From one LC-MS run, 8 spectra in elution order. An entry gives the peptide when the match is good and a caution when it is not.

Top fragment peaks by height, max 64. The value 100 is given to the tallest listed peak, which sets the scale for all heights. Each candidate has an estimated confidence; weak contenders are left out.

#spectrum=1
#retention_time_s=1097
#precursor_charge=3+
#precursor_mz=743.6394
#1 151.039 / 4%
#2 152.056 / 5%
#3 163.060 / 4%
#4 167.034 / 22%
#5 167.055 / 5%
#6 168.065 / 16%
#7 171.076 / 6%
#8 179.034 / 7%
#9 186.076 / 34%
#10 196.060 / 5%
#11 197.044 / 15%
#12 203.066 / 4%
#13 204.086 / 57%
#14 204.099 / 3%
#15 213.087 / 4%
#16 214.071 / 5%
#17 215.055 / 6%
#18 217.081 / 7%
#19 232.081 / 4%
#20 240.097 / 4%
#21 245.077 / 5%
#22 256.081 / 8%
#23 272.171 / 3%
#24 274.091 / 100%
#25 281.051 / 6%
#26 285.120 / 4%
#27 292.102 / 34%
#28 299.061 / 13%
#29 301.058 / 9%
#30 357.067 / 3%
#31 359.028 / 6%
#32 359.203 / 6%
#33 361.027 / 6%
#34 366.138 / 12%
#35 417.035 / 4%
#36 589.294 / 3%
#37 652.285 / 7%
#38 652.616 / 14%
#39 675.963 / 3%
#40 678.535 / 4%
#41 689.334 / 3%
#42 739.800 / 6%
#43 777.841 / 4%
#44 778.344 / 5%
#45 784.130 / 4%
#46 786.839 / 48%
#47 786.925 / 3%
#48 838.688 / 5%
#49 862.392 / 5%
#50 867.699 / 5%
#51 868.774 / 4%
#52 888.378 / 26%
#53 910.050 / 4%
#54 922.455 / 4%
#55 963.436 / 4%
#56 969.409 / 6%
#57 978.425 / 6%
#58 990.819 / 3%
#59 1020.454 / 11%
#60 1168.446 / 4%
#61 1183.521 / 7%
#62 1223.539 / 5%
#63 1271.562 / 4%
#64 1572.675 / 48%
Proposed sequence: GGSTSYGTGSETESPR and O-linked sugar of composition HexNAc1Hex1NeuAc1 (+656.228 Da), position not fixed by the fragments
Probability correct: 90%
Observed mass: 2227.896 Da
Fragment ions: 168.065 (HexNAc-2H2O) | 186.076 (HexNAc-H2O) | 204.086 (HexNAc) | 217.081 (int. SE) | 272.171 (y2) | 274.091 (NeuAc-H2O) | 285.120 (b4-H2O) | 292.102 (NeuAc) | 359.203 (y3) | 366.138 (HexHexNAc) | 589.294 (y5) | 786.839 (Y0²⁺) | 862.392 (y8) | 888.378 (Y1²⁺) | 963.436 (y9) | 1020.454 (y10) | 1183.521 (y11) | 1572.675 (Y0)

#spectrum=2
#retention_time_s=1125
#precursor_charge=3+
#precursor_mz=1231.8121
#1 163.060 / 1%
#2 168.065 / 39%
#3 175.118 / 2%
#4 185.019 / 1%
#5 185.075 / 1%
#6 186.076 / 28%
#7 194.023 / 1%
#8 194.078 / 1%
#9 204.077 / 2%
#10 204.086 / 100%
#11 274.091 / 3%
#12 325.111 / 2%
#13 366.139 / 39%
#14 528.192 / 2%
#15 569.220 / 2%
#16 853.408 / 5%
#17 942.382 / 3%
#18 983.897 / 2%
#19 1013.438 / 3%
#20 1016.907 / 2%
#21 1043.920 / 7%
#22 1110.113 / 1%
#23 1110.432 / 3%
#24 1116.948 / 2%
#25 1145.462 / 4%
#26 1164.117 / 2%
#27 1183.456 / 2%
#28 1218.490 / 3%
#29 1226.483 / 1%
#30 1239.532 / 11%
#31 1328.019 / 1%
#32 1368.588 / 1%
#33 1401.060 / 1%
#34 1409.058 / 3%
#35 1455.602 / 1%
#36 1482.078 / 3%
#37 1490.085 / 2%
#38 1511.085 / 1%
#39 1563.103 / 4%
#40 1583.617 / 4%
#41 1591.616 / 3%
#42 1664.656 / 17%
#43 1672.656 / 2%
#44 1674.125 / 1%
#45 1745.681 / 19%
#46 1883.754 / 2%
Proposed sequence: GPN(HexNAc5Hex4Fuc1)C(cam)SEPEC(cam)PGNC(cam)HLR
Probability correct: 90%
Calculated mass: 3692.4170 Da | Share of listed intensity explained: 75% | Observed mass: 3692.414 Da | Order not shown by the fragments: G1-C4, P7-E8, P10-L15
Fragment ions: 168.065 (HexNAc-2H2O) | 175.118 (y1) | 186.076 (HexNAc-H2O) | 204.086 (HexNAc) | 366.139 (HexHexNAc) | 528.192 (Hex2HexNAc) | 853.408 (y7) | 942.382 (Y0²⁺) | 1013.438 (y8) | 1043.920 (Y1²⁺) | 1116.948 (Y1+Fuc²⁺) | 1145.462 (Y2²⁺) | 1218.490 (Y2+Fuc²⁺) | 1226.483 (Y3²⁺) | 1239.532 (y10) | 1368.588 (y11) | 1455.602 (y12) | 1883.754 (Y0)

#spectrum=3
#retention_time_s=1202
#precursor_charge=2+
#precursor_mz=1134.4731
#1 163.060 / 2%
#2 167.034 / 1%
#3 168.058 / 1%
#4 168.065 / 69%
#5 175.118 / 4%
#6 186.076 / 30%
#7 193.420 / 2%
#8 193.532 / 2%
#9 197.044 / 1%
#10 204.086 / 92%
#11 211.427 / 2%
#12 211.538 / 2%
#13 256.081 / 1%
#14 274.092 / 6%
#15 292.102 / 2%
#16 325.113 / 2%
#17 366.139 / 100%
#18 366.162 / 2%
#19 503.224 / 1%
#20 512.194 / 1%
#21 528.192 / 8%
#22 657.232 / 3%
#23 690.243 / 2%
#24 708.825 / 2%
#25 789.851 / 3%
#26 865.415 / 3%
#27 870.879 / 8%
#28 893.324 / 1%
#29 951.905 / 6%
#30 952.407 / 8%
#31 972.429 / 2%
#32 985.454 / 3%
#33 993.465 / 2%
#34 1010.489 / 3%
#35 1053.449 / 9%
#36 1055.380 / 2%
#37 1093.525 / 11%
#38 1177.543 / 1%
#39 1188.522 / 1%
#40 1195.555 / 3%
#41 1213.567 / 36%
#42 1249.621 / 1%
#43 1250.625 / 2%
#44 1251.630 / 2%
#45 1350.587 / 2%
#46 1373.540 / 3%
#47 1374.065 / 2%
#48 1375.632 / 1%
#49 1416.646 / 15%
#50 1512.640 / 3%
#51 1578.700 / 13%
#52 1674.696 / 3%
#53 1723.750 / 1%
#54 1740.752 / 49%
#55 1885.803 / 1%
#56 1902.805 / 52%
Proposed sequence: unidentified
Observed mass: 2266.932 Da

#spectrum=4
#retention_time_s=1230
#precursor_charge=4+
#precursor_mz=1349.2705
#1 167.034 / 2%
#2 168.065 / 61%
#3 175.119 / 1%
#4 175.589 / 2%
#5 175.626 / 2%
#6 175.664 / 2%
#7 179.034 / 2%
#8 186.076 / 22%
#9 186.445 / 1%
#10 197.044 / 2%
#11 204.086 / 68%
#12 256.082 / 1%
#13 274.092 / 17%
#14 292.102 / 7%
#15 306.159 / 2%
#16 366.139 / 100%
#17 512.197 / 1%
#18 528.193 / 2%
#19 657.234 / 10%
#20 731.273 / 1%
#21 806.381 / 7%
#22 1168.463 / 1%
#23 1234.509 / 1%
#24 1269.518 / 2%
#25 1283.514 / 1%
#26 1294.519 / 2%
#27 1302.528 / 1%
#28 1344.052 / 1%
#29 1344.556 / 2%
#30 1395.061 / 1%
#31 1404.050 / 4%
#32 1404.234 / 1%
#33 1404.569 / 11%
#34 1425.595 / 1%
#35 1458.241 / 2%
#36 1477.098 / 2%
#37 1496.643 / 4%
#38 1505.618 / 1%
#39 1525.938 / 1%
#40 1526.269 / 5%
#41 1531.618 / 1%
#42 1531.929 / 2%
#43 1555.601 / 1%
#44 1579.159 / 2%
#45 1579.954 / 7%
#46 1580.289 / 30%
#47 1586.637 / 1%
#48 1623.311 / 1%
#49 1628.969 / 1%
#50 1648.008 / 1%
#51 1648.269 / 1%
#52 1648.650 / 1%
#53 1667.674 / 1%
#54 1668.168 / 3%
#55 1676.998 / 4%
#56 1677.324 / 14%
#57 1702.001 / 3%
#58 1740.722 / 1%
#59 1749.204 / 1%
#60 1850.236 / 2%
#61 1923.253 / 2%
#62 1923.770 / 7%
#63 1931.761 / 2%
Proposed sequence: HSN(HexNAc6Hex7Fuc1NeuAc1)C(cam)THQQDAGVTC(cam)SDGSNLEMR
Probability correct: 90%
Calculated mass: 5393.0541 Da | Share of listed intensity explained: 70% | Observed mass: 5393.053 Da | Order not shown by the fragments: H1-D9, G11-V12, C14-D16, G17-E21
Fragment ions: 168.065 (HexNAc-2H2O) | 175.119 (y1) | 186.076 (HexNAc-H2O) | 204.086 (HexNAc) | 274.092 (NeuAc-H2O) | 292.102 (NeuAc) | 306.159 (y2) | 366.139 (HexHexNAc) | 512.197 (HexHexNAcFuc) | 528.193 (Hex2HexNAc) | 657.234 (HexHexNAcNeuAc) | 806.381 (y7) | 1168.463 (y10) | 1269.518 (y11) | 1302.528 (Y0²⁺) | 1425.595 (y13) | 1477.098 (Y1+Fuc²⁺) | 1496.643 (y14) | 1505.618 (Y2²⁺) | 1586.637 (Y3²⁺) | 1667.674 (Y4²⁺) | 1668.168 (Y4²⁺ M+1)

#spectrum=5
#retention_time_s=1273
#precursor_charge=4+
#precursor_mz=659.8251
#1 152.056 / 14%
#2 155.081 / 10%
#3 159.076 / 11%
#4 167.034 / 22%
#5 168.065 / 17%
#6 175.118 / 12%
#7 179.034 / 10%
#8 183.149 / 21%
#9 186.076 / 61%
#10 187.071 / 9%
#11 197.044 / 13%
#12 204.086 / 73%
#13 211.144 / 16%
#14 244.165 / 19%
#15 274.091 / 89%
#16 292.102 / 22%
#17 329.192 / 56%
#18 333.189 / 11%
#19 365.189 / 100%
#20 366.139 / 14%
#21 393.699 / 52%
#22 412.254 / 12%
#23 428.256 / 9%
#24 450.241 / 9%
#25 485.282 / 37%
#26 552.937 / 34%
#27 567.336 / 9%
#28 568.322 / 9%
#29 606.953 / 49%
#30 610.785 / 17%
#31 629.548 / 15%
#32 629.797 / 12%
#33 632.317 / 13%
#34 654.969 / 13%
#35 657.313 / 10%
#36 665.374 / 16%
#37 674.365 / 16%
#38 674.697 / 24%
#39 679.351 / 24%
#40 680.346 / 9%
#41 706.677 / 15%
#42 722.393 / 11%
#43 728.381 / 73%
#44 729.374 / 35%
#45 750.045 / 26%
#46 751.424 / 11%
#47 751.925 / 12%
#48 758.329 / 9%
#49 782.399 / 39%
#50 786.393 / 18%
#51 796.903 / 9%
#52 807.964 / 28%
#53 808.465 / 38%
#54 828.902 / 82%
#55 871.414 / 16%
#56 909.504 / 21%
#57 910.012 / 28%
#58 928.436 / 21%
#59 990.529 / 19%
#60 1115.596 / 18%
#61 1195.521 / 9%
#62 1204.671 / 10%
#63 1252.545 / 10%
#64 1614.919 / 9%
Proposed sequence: no confident match
Observed mass: 2635.271 Da

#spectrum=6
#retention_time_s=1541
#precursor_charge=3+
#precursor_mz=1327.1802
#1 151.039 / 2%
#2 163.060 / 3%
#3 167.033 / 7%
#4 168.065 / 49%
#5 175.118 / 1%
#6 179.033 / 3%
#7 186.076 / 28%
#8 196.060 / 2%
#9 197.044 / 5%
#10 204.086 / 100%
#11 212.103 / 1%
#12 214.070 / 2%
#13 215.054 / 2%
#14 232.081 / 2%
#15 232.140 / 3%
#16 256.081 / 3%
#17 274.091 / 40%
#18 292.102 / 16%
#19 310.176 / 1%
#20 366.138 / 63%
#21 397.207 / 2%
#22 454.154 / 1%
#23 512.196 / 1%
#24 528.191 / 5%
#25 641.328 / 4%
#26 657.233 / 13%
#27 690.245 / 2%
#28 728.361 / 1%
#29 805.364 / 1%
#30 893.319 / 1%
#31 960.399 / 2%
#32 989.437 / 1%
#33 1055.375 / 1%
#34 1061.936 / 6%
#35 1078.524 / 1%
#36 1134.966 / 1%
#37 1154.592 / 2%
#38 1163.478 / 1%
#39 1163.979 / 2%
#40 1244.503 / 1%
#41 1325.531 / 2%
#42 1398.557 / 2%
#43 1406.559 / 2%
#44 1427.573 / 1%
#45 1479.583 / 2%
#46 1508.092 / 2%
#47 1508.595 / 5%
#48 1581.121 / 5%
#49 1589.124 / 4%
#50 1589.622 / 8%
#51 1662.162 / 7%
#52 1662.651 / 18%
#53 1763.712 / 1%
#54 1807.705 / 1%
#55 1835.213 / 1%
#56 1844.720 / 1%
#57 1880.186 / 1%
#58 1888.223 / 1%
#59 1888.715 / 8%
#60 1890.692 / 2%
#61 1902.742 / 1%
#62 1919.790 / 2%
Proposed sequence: NPC(cam)TSEQN(HexNAc4Hex5Fuc1NeuAc1)C(cam)TSPFSYK
Probability correct: 90%
Calculated mass: 3978.5175 Da | Share of listed intensity explained: 75% | Observed mass: 3978.519 Da | Order not shown by the fragments: N1-P2, C3-N8, C9-T10, P12-F13, Y15-K16
Fragment ions: 168.065 (HexNAc-2H2O) | 186.076 (HexNAc-H2O) | 204.086 (HexNAc) | 212.103 (b2) | 274.091 (NeuAc-H2O) | 292.102 (NeuAc) | 310.176 (y2) | 366.138 (HexHexNAc) | 397.207 (y3) | 512.196 (HexHexNAcFuc) | 528.191 (Hex2HexNAc) | 641.328 (y5) | 657.233 (HexHexNAcNeuAc) | 728.361 (y6) | 960.399 (Y0²⁺) | 989.437 (y8) | 1061.936 (Y1²⁺) | 1134.966 (Y1+Fuc²⁺) | 1163.478 (Y2²⁺) | 1163.979 (Y2²⁺ M+1) | 1244.503 (Y3²⁺) | 1325.531 (Y4²⁺) | 1406.559 (Y5²⁺) | 1919.790 (Y0)

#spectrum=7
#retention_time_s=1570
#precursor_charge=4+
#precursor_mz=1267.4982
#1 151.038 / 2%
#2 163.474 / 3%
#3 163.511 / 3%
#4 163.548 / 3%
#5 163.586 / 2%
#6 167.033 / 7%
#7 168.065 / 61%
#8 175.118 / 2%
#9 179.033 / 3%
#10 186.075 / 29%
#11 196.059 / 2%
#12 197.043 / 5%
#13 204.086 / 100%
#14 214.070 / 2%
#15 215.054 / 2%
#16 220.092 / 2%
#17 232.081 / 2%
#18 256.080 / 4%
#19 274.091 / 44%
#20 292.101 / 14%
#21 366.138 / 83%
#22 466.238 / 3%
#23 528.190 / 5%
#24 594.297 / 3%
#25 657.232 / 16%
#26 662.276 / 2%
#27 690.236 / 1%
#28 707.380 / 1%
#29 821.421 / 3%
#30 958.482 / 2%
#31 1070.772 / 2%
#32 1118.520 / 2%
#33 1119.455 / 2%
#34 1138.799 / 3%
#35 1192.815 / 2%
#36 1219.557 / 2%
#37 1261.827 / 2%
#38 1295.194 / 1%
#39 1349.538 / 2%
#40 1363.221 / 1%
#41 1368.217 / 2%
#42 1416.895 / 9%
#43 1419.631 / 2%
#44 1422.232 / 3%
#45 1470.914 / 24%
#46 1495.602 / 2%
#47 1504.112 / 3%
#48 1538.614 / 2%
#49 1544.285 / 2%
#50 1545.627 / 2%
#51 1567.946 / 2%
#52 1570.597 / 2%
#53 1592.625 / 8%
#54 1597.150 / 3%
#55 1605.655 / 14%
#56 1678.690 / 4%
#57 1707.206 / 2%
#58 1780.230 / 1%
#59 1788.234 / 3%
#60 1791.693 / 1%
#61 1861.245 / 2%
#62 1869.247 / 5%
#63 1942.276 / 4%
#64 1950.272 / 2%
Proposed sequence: DVDEC(cam)ALGTHN(HexNAc4Hex5Fuc1NeuAc1)C(cam)SEAETC(cam)HNIQGSFR
Probability correct: 90%
Calculated mass: 5065.9640 Da | Share of listed intensity explained: 77% | Observed mass: 5065.964 Da | Order not shown by the fragments: D1-A6, L7-E14, A15-E16, G23-F25
Fragment ions: 168.065 (HexNAc-2H2O) | 175.118 (y1) | 186.075 (HexNAc-H2O) | 204.086 (HexNAc) | 274.091 (NeuAc-H2O) | 292.101 (NeuAc) | 366.138 (HexHexNAc) | 466.238 (y4) | 528.190 (Hex2HexNAc) | 594.297 (y5) | 657.232 (HexHexNAcNeuAc) | 690.236 (b6) | 707.380 (y6) | 821.421 (y7) | 958.482 (y8) | 1070.772 (Y1³⁺) | 1118.520 (y9) | 1119.455 (Y1+Fuc³⁺) | 1219.557 (y10) | 1419.631 (y12) | 1504.112 (Y0²⁺) | 1605.655 (Y1²⁺) | 1678.690 (Y1+Fuc²⁺) | 1707.206 (Y2²⁺) | 1780.230 (Y2+Fuc²⁺) | 1869.247 (Y4²⁺) | 1950.272 (Y5²⁺)

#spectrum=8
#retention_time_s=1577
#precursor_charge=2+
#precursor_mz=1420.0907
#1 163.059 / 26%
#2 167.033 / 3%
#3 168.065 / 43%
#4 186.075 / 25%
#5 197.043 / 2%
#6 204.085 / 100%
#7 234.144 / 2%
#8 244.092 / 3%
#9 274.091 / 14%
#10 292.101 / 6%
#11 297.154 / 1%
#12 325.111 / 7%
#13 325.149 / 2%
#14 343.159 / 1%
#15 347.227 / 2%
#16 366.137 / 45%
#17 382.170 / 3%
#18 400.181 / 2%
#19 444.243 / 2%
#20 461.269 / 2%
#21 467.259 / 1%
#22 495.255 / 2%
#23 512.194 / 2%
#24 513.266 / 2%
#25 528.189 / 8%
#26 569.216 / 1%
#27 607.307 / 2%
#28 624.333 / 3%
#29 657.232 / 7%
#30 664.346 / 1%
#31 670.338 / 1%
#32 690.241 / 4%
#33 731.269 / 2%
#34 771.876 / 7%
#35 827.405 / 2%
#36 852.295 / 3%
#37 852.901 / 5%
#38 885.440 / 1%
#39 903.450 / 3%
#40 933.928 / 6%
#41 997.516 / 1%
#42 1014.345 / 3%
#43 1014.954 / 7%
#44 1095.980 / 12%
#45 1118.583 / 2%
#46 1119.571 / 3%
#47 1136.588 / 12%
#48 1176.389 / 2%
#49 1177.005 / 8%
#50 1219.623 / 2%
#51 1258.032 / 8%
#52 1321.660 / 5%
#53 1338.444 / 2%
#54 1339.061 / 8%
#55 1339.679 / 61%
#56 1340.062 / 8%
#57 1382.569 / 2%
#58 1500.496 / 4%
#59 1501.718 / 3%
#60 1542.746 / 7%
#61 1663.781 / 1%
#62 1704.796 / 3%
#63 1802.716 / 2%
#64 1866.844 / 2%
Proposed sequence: ENVGIYNLSK plus an N-glycan near 1703 Da; its composition is open
Probability correct: 90%
Observed mass: 2838.167 Da
Fragment ions: 168.065 (HexNAc-2H2O) | 186.075 (HexNAc-H2O) | 204.085 (HexNAc) | 234.144 (y2) | 244.092 (b2) | 325.149 (b3-H2O) | 343.159 (b3) | 347.227 (y3) | 366.137 (HexHexNAc) | 382.170 (b4-H2O) | 400.181 (b4) | 444.243 (y4-NH3) | 461.269 (y4) | 495.255 (b5-H2O) | 513.266 (b5) | 528.189 (Hex2HexNAc) | 607.307 (y5-NH3) | 624.333 (y5) | 670.338 (Y1²⁺) | 771.876 (Y2²⁺) | 852.901 (Y3²⁺) | 885.440 (b8-H2O) | 903.450 (b8) | 933.928 (Y4²⁺) | 1014.954 (Y5²⁺) | 1136.588 (Y0) | 1339.679 (Y1) | 1542.746 (Y2) | 1704.796 (Y3) | 1866.844 (Y4)

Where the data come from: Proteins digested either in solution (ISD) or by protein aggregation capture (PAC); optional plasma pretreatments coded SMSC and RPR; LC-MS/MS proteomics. Digestion was done with trypsin. Fragmentation was done with HCD.